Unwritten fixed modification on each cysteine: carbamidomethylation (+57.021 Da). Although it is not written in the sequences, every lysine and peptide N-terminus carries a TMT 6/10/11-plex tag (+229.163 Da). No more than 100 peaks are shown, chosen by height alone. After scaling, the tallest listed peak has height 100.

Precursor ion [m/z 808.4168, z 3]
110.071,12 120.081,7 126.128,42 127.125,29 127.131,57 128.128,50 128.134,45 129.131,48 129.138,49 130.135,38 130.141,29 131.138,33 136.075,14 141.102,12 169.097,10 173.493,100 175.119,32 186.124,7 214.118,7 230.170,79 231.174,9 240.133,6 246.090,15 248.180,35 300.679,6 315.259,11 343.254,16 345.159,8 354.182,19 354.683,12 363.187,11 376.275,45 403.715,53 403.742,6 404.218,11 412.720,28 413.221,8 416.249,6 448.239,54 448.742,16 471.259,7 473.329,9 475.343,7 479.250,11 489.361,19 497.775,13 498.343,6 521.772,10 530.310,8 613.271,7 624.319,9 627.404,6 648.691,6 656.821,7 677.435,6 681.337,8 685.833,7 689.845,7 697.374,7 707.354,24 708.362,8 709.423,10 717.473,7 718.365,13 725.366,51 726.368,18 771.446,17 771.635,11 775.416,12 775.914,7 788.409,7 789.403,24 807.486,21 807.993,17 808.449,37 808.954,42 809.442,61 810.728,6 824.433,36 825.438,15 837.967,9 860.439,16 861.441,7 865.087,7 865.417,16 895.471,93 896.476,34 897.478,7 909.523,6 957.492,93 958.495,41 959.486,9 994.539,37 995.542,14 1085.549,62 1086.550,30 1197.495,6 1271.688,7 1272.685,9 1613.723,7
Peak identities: 175.119 (y(1)), 718.365 (y(7)), 789.403 (y(8)), 860.439 (y(9)), 957.492 (y(10)), 479.250 (y(10)^2), 1085.549 (y(12)), 624.319 (b(4)), 725.366 (b(5)), 824.433 (b(6)), 895.471 (b(7)), 994.539 (b(8)), 707.354 (b(5)-H2O), 697.374 (a(5)), 240.133 (int APA), 345.159 (int VMN), 136.075 (imm. Y), 230.170 (cleaved tag), 126.128 (reporter), 127.125 (reporter), 127.131 (reporter), 128.128 (reporter), 128.134 (reporter), 129.131 (reporter), 129.138 (reporter), 130.135 (reporter), 130.141 (reporter), 131.138 (reporter), 231.174 (cleaved tag iso1), 708.362 (b(5)-H2O iso1), 726.368 (b(5) iso1), 825.438 (b(6) iso1), 861.441 (y(9) iso1), 896.476 (b(7) iso1), 897.478 (b(7) iso2), 958.495 (y(10) iso1), 995.542 (b(8) iso1), 1086.550 (y(12) iso1)
Candidate peptides: {"SGSYTVAVMNVGAPAAGMNAAVR": 0.99}
PTMs: only the fixed ones; Molecular formula: C100[13C]4H172N29[15N]O32S2; Calculated mass: 2422.2300 Da; Share of listed intensity explained: 56%; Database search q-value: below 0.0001; Residues whose order the peaks leave open: S1-Y4, M9-V11, G12-A13, G17-V22

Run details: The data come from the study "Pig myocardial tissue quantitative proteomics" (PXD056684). Taxonomy: Sus scrofa domesticus. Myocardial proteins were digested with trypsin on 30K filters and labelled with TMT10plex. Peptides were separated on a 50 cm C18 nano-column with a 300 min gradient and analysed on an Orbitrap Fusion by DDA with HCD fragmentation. Digestion protease: trypsin. Instrument = Orbitrap Fusion; fragmentation = HCD.